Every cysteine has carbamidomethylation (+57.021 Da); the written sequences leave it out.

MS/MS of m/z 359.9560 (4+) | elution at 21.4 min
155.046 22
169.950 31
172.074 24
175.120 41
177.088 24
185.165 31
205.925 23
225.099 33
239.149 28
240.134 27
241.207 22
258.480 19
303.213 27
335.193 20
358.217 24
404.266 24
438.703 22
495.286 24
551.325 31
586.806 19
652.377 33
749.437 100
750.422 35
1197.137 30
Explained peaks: 175.120 [y1 +R], 303.213 [y2 +K], 404.266 [y3 +T], 551.325 [y4 +F], 652.377 [y5 +T], 749.437 [y6 +P]
Sequence: FGNLQKPTFTKR
Match confidence: 99%
Calculated mass: 1435.7936 Da
Cleavages seen: 6 of 11
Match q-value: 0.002
Residues the ladder does not order: F1-K6

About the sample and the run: Proteins were digested with trypsin. Fragmentation method: HCD.